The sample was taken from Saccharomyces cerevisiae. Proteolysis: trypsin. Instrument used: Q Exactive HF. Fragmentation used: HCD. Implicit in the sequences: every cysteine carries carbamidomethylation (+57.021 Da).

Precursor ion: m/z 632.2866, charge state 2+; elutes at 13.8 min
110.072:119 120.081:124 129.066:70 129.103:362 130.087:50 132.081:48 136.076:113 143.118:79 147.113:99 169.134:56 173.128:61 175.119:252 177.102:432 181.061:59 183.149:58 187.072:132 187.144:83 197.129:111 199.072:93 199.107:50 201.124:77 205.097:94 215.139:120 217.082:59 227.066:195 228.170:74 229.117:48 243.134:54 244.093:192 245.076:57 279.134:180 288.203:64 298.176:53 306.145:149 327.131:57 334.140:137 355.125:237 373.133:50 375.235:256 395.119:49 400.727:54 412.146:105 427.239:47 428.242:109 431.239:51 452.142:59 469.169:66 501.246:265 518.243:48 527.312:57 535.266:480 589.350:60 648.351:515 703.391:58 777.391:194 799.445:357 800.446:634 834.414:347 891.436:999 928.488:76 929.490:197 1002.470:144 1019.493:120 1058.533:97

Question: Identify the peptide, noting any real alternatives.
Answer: EDQGGELCSLR
Certainty: 99%

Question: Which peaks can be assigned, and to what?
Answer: [(891.436, "y8"), (648.351, "y5"), (535.266, "y4"), (834.414, "y7"), (501.246, "y9-H2O 2+"), (375.235, "y3"), (175.119, "y1"), (355.125, "b3-H2O"), (227.066, "b2-H2O"), (777.391, "y6"), (244.093, "DQ internal"), (1002.470, "y9-NH3"), (187.072, "GE internal"), (215.139, "EL-CO internal"), (1019.493, "y9"), (412.146, "b4-H2O"), (201.124, "SL internal"), (469.169, "b5-H2O"), (288.203, "y2"), (173.128, "SL-CO internal"), (217.082, "a2"), (245.076, "b2"), (243.134, "EL internal"), (373.133, "b3"), (518.243, "y4-NH3")]